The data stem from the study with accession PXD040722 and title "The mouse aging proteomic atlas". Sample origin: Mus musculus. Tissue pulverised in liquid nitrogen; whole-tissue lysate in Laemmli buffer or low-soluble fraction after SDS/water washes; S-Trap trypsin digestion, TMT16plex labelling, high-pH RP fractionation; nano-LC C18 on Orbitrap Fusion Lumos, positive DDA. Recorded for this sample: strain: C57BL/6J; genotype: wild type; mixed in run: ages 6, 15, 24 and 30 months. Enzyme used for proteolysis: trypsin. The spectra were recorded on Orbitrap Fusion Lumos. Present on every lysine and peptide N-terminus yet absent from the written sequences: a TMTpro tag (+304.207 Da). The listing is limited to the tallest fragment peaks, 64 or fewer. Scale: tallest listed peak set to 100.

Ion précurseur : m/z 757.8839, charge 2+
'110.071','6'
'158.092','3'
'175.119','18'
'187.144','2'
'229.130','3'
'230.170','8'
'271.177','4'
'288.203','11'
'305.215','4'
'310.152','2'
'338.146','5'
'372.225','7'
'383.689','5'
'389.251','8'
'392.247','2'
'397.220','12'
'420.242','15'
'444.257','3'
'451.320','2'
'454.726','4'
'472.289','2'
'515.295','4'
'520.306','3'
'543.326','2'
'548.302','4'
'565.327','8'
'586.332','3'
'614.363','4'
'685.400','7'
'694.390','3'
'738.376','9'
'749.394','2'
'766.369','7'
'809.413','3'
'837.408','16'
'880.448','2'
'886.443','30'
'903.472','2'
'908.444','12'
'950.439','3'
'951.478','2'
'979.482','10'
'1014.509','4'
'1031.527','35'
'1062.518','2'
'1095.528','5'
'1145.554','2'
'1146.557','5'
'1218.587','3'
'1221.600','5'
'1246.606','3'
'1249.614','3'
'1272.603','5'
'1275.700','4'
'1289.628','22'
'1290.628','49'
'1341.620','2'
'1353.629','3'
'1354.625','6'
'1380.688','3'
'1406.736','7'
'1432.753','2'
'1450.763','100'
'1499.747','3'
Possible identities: {"DQW[Dioxidation]AAAM[Oxidation]TLR": "highly likely, 90%"}
Modifications: dioxidation on W3 and oxidation on M7
Theoretical neutral mass: 1513.7520 Da
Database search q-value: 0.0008
Protein match: Ubiquitin-conjugating enzyme E2 K (Ube2k, P61087)
Location: 98-107
Protein's organism: Mus musculus
Precursor neutral mass: 1513.753 Da
Stretches of unproven order: none
Assignments:
  1031.527 y9-CH4SO
  175.119 y1
  837.408 b4
  420.242 b1
  908.444 b5
  288.203 y2
  979.482 b6
  738.376 a3
  389.251 y3
  766.369 b3
  372.225 y3-NH3
  685.400 y7-CH4SO
  1095.528 y9
  614.363 y6-CH4SO
  271.177 y2-NH3
  305.215 whole tag
  548.302 b2
  158.092 y1-NH3
  950.439 y8-NH3
  809.413 a4
  520.306 a2
  1062.518 b7-CH4SO
  903.472 y8-CH4SO
  472.289 y4-CH4SO
  543.326 y5-CH4SO
  749.394 y7
  880.448 a5
  392.247 a1